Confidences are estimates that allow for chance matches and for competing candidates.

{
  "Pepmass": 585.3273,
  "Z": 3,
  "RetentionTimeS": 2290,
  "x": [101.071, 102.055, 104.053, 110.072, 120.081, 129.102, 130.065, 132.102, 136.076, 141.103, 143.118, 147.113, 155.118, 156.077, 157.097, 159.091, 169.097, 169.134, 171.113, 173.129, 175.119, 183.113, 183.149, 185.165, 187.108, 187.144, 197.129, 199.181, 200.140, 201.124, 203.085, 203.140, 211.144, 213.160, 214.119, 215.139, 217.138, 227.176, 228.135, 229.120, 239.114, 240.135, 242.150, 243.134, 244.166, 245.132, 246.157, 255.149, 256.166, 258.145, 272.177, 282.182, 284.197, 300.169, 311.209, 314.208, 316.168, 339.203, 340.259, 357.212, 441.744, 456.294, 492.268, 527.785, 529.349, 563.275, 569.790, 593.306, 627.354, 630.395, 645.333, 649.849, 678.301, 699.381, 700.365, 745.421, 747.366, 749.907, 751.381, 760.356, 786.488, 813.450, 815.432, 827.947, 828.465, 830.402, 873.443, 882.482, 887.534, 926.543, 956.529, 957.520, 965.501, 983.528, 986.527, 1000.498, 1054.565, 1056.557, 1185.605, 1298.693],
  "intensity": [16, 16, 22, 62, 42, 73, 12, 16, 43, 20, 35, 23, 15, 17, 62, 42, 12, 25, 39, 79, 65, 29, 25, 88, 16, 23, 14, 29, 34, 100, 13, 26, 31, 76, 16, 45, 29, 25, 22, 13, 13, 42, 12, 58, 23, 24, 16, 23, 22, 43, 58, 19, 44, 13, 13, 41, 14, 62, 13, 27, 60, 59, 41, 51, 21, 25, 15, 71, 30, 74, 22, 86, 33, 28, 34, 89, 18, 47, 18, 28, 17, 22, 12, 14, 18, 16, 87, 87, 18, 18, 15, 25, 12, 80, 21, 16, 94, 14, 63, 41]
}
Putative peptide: VGVTVLMATHDTGLIAR [99%]
Modified residues: none | Formula: C76H132N22O23S | Theoretical neutral mass: 1752.9556 Da | Precursor error: +2.5 ppm | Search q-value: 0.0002 | Precursor neutral mass: 1752.960 Da | Stretches of unproven order: G13-I15
What each peak is:
- Imm-M, 104.05
- Imm-H, 110.07
- a2, 129.10
- b2, 157.10
- y1, 175.12
- int. GVT-H2O, 240.14
- y2, 246.16
- b3, 256.17
- int. GVT, 258.15
- int. GLI, 284.20
- int. TVL, 314.21
- int. LMA, 316.17
- b4-H2O, 339.20
- b4, 357.21
- y8^2, 441.74
- y9^2, 492.27
- y10^2, 527.79
- y5, 529.35
- y11^2, 593.31
- y6, 630.40
- y12^2, 649.85
- y13^2, 699.38
- y7, 745.42
- y14^2, 749.91
- y16^2, 827.95
- y8, 882.48
- y9, 983.53
- y10, 1054.57
- y11, 1185.61
- y12, 1298.69

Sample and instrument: Proteins were proteolysed with trypsin. The spectra were recorded on Q Exactive.